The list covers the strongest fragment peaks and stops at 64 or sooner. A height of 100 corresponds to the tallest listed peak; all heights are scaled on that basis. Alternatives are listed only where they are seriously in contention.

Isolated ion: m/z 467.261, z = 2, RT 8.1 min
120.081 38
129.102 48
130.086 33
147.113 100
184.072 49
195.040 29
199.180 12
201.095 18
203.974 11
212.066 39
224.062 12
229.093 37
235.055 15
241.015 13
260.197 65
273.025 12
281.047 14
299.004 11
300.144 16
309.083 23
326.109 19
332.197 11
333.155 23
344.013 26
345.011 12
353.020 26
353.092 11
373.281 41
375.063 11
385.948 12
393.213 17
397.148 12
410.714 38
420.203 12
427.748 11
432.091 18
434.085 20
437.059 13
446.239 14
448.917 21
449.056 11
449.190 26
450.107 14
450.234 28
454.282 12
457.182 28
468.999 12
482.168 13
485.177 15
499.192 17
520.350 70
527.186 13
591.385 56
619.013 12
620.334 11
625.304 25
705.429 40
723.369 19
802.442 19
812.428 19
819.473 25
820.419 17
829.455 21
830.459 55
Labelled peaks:
| m/z | ion |
|---|---|
| 147.113 | y1 +K |
| 260.197 | y2 +L |
| 373.281 | y3 +L |
| 520.350 | y4 +F |
| 591.385 | y5 +A |
| 705.429 | y6 +N |
| 819.473 | y7 +N |
| 229.093 | b2 +NN |
| 129.102 | y1-H2O |
| 130.086 | y1-NH3 |
| 802.442 | y7-NH3 |
| 212.066 | b2-NH3 |
| 326.109 | b3-NH3 |
| 397.148 | b4-NH3 |
| 332.197 | internal AFL |
| 333.155 | internal NAF |
| 446.239 | internal NAFL |
| 120.081 | Imm-F |
Call: NNNAFLLK
Confidence in the match: confident
Next best: -
Elemental formula: C42H68N12O12
Explained intensity: 45%
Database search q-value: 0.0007

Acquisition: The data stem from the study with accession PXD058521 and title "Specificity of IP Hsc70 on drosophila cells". Sample origin: Drosophila melanogaster. Sample details: material: cells. Enzymatic digestion was performed using trypsin. Which instrument and fragmentation? Q Exactive HF and HCD.